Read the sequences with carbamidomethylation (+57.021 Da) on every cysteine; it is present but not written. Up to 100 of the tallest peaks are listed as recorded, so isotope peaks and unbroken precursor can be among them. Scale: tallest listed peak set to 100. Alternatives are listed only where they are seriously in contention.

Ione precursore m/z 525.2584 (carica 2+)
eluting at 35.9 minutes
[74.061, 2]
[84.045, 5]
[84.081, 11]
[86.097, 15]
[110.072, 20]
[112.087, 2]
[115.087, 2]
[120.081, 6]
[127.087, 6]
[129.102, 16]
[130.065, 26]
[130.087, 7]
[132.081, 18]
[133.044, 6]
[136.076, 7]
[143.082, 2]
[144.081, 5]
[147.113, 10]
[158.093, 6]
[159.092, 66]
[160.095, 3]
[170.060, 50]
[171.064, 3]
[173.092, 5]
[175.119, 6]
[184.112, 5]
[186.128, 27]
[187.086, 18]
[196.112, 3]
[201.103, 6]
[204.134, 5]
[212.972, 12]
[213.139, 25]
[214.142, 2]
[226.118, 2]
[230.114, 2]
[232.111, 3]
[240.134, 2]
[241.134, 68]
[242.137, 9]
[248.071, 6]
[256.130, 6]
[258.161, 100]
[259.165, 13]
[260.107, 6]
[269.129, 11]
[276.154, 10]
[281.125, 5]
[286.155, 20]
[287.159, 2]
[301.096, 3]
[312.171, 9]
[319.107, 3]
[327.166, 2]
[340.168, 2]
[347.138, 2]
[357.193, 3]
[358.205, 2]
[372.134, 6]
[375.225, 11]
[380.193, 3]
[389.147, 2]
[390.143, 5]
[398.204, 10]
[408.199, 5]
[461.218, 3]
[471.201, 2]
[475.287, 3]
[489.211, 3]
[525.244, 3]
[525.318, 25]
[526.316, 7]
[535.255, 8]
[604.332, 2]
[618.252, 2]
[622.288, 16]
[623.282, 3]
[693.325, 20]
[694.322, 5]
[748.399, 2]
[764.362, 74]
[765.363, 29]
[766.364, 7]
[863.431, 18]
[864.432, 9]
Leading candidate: WVAASCVEK - confident
Mods: only the fixed ones
Molecular formula: C46H72N12O14S
Monoisotopic mass: 1048.5012 Da
Mass error: +1.0 ppm
Matched intensity: 51%
Cleavages seen: 8 of 8
Order taken from the database: none
Assignments: 147.113 = y1, 276.154 = y2, 375.225 = y3, 535.255 = y4, 622.288 = y5, 693.325 = y6, 764.362 = y7, 863.431 = y8, 286.155 = b2, 357.193 = b3, 129.102 = y1-H2O, 130.087 = y1-NH3, 258.161 = a2, 115.087 = internal AA-CO, 143.082 = internal AA, 230.114 = internal AAS, 232.111 = internal CV-CO, 248.071 = internal SC, 260.107 = internal CV, 301.096 = internal ASC-H2O, 319.107 = internal ASC, 347.138 = internal SCV, 389.147 = internal CVE, 390.143 = internal AASC, 84.045 = immonium E-H2O, 84.081 = immonium K-NH3, 133.044 = immonium C(cam), 159.092 = immonium W, 160.095 = immonium W 13C, 259.165 = a2 13C, 287.159 = b2 13C, 694.322 = y6 13C, 765.363 = y7 13C, 766.364 = y7 13C2, 864.432 = y8 13C

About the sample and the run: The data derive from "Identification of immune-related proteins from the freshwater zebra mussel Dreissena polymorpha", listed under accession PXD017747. organism=Dreissena polymorpha. Peptides were generated by digestion with trypsin. Instrument | Q Exactive HF.